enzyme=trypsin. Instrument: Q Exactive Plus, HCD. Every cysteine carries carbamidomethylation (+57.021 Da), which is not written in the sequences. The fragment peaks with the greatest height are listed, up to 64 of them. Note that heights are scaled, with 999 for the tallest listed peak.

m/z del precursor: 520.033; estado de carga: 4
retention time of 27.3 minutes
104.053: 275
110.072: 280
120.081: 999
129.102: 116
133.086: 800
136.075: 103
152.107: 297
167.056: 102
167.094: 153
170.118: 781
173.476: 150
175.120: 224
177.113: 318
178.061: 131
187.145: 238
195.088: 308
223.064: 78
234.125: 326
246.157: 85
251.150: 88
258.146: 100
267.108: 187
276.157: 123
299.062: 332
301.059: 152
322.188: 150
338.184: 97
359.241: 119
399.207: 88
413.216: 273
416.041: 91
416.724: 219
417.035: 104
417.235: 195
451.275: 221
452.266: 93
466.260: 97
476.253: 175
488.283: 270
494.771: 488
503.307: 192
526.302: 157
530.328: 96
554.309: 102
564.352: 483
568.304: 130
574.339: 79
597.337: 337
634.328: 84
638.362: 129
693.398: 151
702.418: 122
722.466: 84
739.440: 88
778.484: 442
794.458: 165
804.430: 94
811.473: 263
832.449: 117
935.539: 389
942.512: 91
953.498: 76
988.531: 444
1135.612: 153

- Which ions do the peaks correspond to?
  276.157 -> y2+ +EK; 413.216 -> y3+ +H; 526.302 -> y4+ +L; 597.337 -> y5+ +A; 811.473 -> y6+ +K[hydroxyisobutyryl]; 942.512 -> y7+ +M; 195.088 -> b2+ +GH; 832.449 -> b8+; 416.724 -> b8++; 466.260 -> b9++ +V; 988.531 -> b10+ +G; 494.771 -> b10++; 1135.612 -> b11+ +F; 568.304 -> b11++; 129.102 -> y1-H2O+; 258.146 -> y2-H2O+; 167.094 -> a2+; 322.188 -> int. ALH; 104.053 -> immonium M; 110.072 -> immonium H; 120.081 -> immonium F

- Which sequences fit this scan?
  GHGLRPVDVGFMK[hydroxyisobutyryl]ALHEK [90%]

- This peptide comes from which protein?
  Septin-5 (Septin5, Q9Z2Q6), residues 164 to 181 (other genes whose proteins hold it: 1).

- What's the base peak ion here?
  That's immonium F at m/z 120.081, in other words the immonium ion of phenylalanine.

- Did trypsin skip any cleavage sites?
  Zero.